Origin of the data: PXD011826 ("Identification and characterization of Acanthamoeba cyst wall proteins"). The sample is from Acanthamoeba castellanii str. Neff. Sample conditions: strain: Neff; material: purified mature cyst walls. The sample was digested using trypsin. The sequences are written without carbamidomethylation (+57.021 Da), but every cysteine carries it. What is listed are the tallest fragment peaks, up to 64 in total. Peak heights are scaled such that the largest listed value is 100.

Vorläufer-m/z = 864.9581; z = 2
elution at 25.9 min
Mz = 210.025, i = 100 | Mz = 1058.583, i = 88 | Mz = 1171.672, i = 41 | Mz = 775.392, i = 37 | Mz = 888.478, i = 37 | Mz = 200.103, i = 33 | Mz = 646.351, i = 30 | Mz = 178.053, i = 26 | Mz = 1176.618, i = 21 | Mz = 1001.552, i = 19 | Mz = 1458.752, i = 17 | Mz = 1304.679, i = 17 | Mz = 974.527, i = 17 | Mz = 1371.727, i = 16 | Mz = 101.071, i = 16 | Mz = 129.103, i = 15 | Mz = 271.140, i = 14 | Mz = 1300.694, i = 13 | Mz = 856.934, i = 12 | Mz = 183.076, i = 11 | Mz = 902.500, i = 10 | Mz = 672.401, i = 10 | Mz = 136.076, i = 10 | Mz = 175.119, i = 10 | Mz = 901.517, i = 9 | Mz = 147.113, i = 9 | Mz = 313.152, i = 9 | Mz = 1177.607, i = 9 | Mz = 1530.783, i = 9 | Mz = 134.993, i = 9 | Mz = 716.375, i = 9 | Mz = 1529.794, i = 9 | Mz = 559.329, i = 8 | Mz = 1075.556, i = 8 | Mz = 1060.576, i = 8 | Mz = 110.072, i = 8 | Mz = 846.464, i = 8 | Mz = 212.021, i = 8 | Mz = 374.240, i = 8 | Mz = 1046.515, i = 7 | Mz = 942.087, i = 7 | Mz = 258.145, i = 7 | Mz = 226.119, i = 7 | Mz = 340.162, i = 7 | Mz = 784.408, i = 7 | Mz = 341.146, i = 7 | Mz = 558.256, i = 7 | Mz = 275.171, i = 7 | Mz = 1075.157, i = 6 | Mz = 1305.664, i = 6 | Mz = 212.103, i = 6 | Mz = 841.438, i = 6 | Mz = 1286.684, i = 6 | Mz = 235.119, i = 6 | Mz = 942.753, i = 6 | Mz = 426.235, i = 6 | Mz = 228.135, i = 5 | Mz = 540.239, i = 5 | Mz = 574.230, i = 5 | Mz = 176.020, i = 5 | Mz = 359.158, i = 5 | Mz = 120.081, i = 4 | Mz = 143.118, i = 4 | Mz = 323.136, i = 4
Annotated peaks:
y1: 147.113
y2: 275.171
y3: 374.240
y6: 646.351
y7: 775.392
y8: 888.478
y9: 1001.552
y10: 1058.583
y11: 1171.672
y12: 1300.694
y13: 1371.727
y15: 1529.794
b2: 200.103
b3: 271.140
b6: 558.256
b9: 841.438
y1-H2O: 129.103
y2-NH3: 258.145
b2-NH3: 183.076
b4-H2O: 340.162
b4-NH3: 341.146
b6-H2O: 540.239
int. QV: 228.135
int. ASAE: 359.158
Imm-Q: 101.071
Interpretation: AQASAELGLIESGQVQK
Estimated confidence: very strong
Modifications: none | Chemical formula: C73H125N21O27 | Calculated mass: 1727.9054 Da | Share of listed intensity explained: 50% | Measured neutral mass: 1727.902 Da | Order not shown by the fragments: A1-Q2, S12-Q14